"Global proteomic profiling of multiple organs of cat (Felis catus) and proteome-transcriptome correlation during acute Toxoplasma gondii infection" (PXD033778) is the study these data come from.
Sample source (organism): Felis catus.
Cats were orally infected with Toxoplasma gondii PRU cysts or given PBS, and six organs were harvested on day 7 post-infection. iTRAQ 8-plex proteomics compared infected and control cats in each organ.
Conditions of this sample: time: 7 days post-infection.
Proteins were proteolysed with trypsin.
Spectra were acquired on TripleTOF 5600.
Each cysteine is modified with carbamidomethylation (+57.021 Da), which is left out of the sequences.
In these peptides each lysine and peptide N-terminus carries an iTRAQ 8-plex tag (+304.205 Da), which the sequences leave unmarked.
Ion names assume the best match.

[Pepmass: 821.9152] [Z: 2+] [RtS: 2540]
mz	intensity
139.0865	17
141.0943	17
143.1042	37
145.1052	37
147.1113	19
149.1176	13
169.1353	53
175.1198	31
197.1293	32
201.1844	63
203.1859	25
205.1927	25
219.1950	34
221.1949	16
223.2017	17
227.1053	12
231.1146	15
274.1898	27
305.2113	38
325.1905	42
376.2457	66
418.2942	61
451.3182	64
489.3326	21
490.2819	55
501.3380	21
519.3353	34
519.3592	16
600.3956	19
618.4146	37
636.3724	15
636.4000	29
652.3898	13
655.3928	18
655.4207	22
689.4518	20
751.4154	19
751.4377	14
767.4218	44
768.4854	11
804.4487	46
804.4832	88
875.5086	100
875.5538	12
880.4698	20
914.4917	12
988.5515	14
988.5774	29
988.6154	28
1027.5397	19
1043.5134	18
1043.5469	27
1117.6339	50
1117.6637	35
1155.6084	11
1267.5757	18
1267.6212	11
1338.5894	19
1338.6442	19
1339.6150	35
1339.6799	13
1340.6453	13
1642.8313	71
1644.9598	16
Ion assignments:
1642.8313 parent
376.2457 b1
490.2819 y4
305.2113 cleaved tag
175.1198 y1
1267.5757 y11
Putative peptide: ACGLNFADLMAR
Match confidence: 90%
Molecular formula: C63[13C]7H115N20[15N]O20S2
Theoretical neutral mass: 1641.8274 Da
Mass error: -7.0 ppm
Matched intensity: 15%
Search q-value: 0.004
Observed mass: 1641.816 Da
Order taken from the database: C2-D8, L9-A11